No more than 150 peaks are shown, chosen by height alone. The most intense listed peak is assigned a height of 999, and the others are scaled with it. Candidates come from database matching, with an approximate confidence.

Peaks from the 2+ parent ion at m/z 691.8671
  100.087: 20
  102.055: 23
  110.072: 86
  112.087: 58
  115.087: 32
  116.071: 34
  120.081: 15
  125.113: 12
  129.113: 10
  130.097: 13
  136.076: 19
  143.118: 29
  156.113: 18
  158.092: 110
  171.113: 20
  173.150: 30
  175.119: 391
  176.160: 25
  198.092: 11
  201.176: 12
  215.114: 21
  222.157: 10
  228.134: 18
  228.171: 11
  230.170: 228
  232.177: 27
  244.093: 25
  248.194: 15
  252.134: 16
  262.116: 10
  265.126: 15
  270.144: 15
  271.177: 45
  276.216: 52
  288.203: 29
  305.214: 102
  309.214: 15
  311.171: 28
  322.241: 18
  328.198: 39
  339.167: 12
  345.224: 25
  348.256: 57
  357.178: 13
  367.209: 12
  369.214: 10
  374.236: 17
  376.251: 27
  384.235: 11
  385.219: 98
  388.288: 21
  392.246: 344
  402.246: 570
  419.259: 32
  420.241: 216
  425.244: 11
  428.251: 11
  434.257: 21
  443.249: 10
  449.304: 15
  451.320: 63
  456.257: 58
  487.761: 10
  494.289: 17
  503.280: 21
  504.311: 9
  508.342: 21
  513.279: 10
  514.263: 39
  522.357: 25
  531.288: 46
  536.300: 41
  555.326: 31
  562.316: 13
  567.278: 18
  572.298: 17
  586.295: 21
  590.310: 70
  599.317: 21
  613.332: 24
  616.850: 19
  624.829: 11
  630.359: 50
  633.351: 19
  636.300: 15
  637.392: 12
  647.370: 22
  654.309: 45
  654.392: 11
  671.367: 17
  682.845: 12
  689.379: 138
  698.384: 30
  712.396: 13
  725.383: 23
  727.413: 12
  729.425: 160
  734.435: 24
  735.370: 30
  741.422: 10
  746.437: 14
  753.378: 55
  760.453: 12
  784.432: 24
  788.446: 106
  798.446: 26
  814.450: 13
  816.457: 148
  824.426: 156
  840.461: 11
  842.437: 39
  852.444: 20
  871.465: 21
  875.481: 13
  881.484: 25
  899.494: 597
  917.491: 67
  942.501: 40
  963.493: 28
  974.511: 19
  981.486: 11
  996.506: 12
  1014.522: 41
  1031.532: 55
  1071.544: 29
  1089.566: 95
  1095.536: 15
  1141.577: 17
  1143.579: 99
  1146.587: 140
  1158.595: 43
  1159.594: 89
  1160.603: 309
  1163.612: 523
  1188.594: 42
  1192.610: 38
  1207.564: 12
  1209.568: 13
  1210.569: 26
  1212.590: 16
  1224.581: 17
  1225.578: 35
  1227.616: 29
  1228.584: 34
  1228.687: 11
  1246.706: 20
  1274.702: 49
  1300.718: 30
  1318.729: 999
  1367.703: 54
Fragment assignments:
| m/z | ion |
|---|---|
| 175.12 | y1 |
| 288.20 | y2 |
| 345.22 | y3 |
| 402.25 | y4 |
| 531.29 | y5 |
| 630.36 | y6 |
| 729.43 | y7 |
| 816.46 | y8 |
| 963.49 | y9 |
| 420.24 | b1 |
| 567.28 | b2 |
| 654.31 | b3 |
| 753.38 | b4 |
| 852.44 | b5 |
| 981.49 | b6 |
| 1095.54 | b8 |
| 158.09 | y1-NH3 |
| 271.18 | y2-NH3 |
| 328.20 | y3-NH3 |
| 384.24 | y4-H2O |
| 385.22 | y4-NH3 |
| 513.28 | y5-H2O |
| 514.26 | y5-NH3 |
| 613.33 | y6-NH3 |
| 712.40 | y7-NH3 |
| 798.45 | y8-H2O |
| 899.49 | y9-CH4SO |
| 503.28 | b2-CH4SO |
| 590.31 | b3-CH4SO |
| 636.30 | b3-H2O |
| 689.38 | b4-CH4SO |
| 735.37 | b4-H2O |
| 788.45 | b5-CH4SO |
| 917.49 | b6-CH4SO |
| 974.51 | b7-CH4SO |
| 1031.53 | b8-CH4SO |
| 392.25 | a1 |
| 725.38 | a4 |
| 228.13 | internal-GGL |
| 244.09 | internal-EGG |
| 357.18 | internal-EGGL |
| 102.06 | E immonium |
| 112.09 | R-NH3 immonium |
| 129.11 | R immonium |
| 305.21 | whole tag |
Hits:
  (+304.21)-DM(+15.99)SVVEGGLR (prob. 0.99)
Molecular formula: C51[13C]7H100N14[15N]2O20S
Theoretical neutral mass: 1381.7196 Da
Precursor error: +0.0 ppm
Intensity explained: 45%
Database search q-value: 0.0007
Protein: Superkiller complex protein 2 (SKIC2, Q15477)
Precursor neutral mass: 1381.720 Da
Stretches of unproven order: none

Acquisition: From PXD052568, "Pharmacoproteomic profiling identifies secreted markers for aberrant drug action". The sample was taken from Homo sapiens. Experimental condition: strain: HepaRG. Proteolysis: trypsin.